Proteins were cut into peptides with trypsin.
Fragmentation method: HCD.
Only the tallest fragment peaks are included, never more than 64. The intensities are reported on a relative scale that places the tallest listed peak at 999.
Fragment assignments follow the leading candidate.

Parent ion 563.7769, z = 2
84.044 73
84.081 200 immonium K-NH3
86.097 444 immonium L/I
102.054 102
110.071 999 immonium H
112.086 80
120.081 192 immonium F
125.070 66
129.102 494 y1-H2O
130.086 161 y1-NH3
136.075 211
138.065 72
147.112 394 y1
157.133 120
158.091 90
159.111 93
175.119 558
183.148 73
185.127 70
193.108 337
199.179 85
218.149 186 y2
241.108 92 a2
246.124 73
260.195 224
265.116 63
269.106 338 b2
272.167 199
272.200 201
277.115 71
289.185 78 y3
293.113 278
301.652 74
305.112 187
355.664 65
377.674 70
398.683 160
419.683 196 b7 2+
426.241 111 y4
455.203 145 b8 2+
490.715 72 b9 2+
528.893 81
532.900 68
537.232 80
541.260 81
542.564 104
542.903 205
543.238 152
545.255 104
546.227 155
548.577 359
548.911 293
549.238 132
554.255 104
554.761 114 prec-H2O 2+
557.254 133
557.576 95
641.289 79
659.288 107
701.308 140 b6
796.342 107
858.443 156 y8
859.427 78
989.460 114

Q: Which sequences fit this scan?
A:
#1 HMGLFDHAAK [confident]

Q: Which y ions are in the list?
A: y1, y2, y3, y4 and y8.